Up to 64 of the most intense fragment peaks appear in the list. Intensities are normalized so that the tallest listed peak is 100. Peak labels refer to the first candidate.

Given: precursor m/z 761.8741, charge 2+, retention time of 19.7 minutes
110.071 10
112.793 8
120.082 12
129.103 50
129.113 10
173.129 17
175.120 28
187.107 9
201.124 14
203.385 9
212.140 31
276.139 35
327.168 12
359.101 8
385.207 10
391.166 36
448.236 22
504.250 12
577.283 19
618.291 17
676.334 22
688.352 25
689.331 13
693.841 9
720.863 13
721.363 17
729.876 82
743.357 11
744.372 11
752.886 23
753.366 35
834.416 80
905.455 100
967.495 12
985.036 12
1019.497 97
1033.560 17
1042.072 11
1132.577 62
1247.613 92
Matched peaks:
m/z 175.12: y1 +R
m/z 448.24: y4 +AAM
m/z 577.28: y5 +E
m/z 834.42: y8 +ASV
m/z 905.46: y9 +A
m/z 1019.50: y10 +N
m/z 1132.58: y11 +L
m/z 1247.61: y12 +D
m/z 688.35: y13++ +K
m/z 276.14: b2 +M(+15.99)K
m/z 391.17: b3 +D
m/z 504.25: b4 +L
m/z 618.29: b5 +N
m/z 689.33: b6 +A
m/z 212.14: b2-CH4SO
m/z 327.17: b3-CH4SO
m/z 729.88: p-CH4SO++
m/z 753.37: p-NH3++
m/z 187.11: internal-SV
m/z 129.11: imm. R
Putative IDs:
  M(+15.99)KDLNAASVEAAMR, probability 99%
Modifications: oxidation on M1
Chemical formula: C61H107N19O22S2
Theoretical neutral mass: 1521.7279 Da
Precursor mass error: +3.7 ppm
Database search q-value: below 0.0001
Source protein: Large ribosomal subunit protein uL11 (rplK, A0A8S0W6S9)
Position in protein: 113-126
Taxon: Acididesulfobacillus acetoxydans
Precursor neutral mass: 1521.734 Da
Residues the ladder does not order: A7-V9, A11-M13

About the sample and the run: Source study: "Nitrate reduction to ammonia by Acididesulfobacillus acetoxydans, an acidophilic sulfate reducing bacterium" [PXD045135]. The sample derives from Acididesulfobacillus acetoxydans. Recorded for this sample: strain: DSM 29876; material: cells; medium: anoxic basal medium with glycerol and yeast extract; time: mid-exponential phase; treatment: nitrate as electron acceptor (20 mM nitrate). Digestion was done with trypsin. Mass spectrometer: Orbitrap Exploris 480. Fragmentation method: HCD.